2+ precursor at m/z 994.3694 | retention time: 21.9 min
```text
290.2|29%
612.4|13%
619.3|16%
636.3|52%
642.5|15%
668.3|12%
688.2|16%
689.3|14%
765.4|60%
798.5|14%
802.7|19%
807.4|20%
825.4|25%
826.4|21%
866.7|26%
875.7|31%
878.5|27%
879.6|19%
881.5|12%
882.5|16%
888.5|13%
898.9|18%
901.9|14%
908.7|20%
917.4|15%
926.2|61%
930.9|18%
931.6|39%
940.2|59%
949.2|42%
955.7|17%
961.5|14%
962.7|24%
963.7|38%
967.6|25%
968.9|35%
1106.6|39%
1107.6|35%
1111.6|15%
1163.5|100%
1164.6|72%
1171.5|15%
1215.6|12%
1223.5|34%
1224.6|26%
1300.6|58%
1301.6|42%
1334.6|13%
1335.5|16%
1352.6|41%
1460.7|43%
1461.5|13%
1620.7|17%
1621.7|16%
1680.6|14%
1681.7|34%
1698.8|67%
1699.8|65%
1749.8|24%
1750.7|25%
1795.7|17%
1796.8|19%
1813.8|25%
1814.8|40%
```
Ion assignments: y2 +DR = 290.2, y5 +C[Carbamidomethyl]AD = 636.3, y6 +E = 765.4, y7 +L = 878.5, y9 +DL = 1106.6, y10 +G = 1163.5, y11 +H = 1300.6, y12 +C[Carbamidomethyl] = 1460.7, y13 +C[Carbamidomethyl] = 1620.7, y14 +E = 1749.8, y14++ = 875.7, y15++ +T = 926.2, b5 = 688.2, b6 +H = 825.4, b7 +G = 882.5, b10 +DLL = 1223.5, b10++ = 612.4, b11 +E = 1352.6, b14 +C[Carbamidomethyl]AD = 1698.8, b15 +D = 1813.8, y5-NH3 = 619.3, b6-H2O = 807.4, b11-H2O = 1334.6, b14-H2O = 1680.6, b15-H2O = 1795.7, y7 M+1 = 879.6, y10 M+1 = 1164.6, b10 M+1 = 1224.6, y11 M+1 = 1301.6, y12 M+1 = 1461.5, y13 M+1 = 1621.7, b14 M+1 = 1699.8, y14 M+1 = 1750.7, b15-H2O M+1 = 1796.8
Peptide call: HTEC[Carbamidomethyl]C[Carbamidomethyl]HGDLLEC[Carbamidomethyl]ADDR (highly likely)
Mods: carbamidomethylation on C4, carbamidomethylation on C5 and carbamidomethylation on C12 | Monoisotopic mass: 1986.7618 Da | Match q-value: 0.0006 | Protein match: Albumin (ALB, P02768) | Position in protein: 266-281 | Protein's organism: Homo sapiens | Measured neutral mass: 1986.724 Da | Peptide ends: one end was not made by the enzyme

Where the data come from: The origin of the sample is Homo sapiens. Sample details: material: cerebrospinal fluid; clinical group: pneumococcal meningitis; time: hospital admission, before antibiotics. Proteolytic enzyme: trypsin. Instrument = LTQ Orbitrap; fragmentation = CID. Fragment m/z values are accurate only to about 0.5.